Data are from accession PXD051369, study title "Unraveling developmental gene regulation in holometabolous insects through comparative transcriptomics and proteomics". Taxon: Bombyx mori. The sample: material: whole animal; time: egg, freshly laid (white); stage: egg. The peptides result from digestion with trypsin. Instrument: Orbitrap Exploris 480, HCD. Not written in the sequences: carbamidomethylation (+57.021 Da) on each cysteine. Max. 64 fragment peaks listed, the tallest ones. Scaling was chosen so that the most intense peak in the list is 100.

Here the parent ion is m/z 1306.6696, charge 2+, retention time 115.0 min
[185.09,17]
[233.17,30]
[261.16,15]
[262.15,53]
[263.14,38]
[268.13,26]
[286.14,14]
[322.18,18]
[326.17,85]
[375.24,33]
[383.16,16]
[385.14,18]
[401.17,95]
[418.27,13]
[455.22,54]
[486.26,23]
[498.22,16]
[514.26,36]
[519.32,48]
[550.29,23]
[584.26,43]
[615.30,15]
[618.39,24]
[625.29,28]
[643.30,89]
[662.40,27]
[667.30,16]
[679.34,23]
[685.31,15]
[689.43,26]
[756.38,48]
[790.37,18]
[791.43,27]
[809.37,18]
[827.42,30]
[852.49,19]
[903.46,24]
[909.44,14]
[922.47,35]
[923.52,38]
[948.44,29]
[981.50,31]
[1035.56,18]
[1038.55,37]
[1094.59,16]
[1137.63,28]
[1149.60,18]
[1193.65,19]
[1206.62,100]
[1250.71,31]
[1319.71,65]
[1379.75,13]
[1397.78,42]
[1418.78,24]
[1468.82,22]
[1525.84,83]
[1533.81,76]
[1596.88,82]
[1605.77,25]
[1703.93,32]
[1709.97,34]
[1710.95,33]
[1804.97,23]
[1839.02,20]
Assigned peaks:
ion	m/z
y_2	262.15
y_3	375.24
y_6	662.40
y_7	791.43
y_8	922.47
y_9	1035.56
y_10	1149.60
y_11	1206.62
y_12	1319.71
y_13	1418.78
y_14	1533.81
y_16	1703.93
y_17	1804.97
b_3	322.18
b_5	550.29
b_6	679.34
b_7-H2O	790.37
b_9-H2O	948.44
internal-GID	286.14
internal-PLD	326.17
internal-PLDE	455.22
internal-PLDEE	584.26
internal-PLDEET	685.31
Best hit: [Gln->pyro-Glu]-QLPLDEETGIDVLGNLMESSIISR (0.99)
PTMs: cyclisation to pyroglutamate on the N-terminus | Matched intensity: 40% | Measured neutral mass: 2611.325 Da | Order not fixed by the main ion series: Q1-P3, L4-D5, G9-I10, S19-I21, S23-R24
Apparently also in the isolation window: FIPSTDLEIAGAFLVDAYAVTTGLK, charge 2, m/z 1306.70; its peaks: b_2 261.16, y_4 418.27, y_5 519.32, y_7 689.43, y_8 852.49, y_10 1038.55, y_11 1137.63, y_12 1250.71, y_13 1397.78, y_14 1468.82, y_15 1525.84, y_16 1596.88, y_17 1709.97, y_18 1839.02